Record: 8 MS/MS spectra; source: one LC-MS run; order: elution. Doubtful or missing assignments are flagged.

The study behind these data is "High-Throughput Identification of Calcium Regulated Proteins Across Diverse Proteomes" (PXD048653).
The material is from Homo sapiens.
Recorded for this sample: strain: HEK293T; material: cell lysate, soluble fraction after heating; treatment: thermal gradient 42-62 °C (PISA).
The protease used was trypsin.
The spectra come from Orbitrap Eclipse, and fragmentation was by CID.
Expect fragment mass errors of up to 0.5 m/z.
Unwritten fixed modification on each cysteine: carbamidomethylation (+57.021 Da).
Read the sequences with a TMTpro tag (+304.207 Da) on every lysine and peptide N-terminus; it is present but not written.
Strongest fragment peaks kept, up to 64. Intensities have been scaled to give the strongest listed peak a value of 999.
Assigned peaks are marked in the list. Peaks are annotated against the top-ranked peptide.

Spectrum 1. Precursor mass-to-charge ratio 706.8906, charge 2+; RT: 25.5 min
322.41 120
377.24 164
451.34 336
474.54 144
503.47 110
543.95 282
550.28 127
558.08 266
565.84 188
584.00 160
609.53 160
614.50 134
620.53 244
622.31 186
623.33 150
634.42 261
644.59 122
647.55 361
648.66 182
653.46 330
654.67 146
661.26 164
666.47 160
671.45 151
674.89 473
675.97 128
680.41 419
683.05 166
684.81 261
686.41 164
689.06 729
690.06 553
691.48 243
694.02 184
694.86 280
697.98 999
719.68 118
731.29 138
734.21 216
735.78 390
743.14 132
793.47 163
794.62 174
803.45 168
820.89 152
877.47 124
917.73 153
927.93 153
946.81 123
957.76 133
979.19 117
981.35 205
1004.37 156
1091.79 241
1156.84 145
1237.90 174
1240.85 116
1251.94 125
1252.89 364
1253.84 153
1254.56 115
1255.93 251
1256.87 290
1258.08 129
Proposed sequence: no peptide assigned

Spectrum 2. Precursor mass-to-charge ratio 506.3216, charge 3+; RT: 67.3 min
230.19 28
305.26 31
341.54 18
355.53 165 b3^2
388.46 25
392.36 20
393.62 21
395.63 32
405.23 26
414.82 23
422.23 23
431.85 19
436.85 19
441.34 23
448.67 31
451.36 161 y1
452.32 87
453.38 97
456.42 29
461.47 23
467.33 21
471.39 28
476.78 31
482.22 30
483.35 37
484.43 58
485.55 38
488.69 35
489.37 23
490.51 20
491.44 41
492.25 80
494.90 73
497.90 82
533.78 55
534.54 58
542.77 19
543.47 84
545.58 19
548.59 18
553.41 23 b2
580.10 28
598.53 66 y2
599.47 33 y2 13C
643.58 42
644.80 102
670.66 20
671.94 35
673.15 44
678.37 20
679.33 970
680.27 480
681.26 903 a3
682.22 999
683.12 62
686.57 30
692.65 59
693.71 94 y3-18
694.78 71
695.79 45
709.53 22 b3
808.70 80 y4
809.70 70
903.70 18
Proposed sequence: FTRPLFK (confidence 0.40) / something else (confidence 0.60)

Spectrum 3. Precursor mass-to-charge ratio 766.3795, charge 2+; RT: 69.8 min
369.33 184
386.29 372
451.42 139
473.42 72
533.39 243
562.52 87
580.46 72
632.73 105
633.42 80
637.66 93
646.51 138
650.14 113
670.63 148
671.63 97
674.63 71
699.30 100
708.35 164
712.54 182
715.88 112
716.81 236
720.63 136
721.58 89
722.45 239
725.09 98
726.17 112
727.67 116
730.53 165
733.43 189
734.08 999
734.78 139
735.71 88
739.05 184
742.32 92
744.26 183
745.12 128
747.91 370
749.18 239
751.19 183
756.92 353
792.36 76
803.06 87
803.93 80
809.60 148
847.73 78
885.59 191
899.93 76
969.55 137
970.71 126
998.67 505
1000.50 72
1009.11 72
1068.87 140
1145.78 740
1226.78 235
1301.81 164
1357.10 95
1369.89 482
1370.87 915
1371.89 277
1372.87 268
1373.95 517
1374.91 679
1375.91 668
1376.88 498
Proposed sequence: unidentified

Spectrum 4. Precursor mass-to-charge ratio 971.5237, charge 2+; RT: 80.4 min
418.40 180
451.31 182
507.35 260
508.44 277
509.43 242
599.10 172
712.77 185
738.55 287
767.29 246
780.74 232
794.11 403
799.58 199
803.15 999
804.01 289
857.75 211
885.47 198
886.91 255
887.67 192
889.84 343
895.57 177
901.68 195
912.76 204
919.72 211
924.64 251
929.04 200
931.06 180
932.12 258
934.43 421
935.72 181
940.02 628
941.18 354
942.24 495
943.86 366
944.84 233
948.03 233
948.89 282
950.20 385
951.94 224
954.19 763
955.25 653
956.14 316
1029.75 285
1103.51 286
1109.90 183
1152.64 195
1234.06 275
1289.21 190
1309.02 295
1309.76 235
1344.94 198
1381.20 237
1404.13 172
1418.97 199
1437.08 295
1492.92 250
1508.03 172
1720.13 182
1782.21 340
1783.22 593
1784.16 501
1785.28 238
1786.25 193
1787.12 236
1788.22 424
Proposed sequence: not identified

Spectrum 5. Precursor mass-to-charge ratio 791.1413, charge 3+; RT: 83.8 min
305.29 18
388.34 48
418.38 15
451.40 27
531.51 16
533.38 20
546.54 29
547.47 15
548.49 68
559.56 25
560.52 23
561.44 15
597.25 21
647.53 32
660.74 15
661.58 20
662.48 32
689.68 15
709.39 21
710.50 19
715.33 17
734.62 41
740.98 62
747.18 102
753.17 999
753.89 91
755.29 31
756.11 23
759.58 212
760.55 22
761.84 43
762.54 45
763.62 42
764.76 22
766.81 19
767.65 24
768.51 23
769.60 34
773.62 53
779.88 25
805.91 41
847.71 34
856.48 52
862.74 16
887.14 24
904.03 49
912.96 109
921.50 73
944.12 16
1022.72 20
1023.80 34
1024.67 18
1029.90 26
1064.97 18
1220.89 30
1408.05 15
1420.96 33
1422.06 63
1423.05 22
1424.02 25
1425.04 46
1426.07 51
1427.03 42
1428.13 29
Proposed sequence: no peptide assigned

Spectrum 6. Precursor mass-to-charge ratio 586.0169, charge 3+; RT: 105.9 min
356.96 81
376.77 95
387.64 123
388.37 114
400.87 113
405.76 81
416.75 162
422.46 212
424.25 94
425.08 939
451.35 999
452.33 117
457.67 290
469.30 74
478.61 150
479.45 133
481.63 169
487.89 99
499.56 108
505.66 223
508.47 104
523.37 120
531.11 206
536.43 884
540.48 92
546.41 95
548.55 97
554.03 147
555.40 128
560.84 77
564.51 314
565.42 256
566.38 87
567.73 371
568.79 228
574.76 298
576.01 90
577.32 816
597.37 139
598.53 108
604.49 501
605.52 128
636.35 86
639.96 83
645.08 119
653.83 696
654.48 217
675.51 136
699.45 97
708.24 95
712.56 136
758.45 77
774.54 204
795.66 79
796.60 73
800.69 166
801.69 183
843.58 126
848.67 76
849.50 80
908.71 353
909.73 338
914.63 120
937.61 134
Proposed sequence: unassigned

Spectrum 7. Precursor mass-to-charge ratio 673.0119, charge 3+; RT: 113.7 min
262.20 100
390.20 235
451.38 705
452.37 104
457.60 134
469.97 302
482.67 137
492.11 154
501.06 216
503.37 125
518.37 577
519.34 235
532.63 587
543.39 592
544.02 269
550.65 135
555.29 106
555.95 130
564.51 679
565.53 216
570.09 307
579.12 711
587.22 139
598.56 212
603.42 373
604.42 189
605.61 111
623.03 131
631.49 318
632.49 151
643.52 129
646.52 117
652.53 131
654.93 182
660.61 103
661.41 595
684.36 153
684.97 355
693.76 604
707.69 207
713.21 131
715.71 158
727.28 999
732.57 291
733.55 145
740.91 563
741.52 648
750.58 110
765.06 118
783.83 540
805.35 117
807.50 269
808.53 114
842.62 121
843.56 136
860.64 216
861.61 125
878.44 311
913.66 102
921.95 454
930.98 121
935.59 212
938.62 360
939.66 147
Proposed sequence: unassigned

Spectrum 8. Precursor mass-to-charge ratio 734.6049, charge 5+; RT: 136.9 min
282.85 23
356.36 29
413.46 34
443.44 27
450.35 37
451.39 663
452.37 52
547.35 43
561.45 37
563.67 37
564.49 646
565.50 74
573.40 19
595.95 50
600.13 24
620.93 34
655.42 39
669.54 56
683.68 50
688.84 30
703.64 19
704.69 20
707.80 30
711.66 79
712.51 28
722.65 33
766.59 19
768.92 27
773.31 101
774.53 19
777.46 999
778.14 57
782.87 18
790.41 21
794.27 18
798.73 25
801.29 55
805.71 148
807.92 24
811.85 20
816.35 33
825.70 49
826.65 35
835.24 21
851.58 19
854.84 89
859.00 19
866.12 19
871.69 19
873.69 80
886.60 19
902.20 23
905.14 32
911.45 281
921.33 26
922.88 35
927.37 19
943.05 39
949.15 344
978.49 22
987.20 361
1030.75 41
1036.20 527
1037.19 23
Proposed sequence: no peptide assigned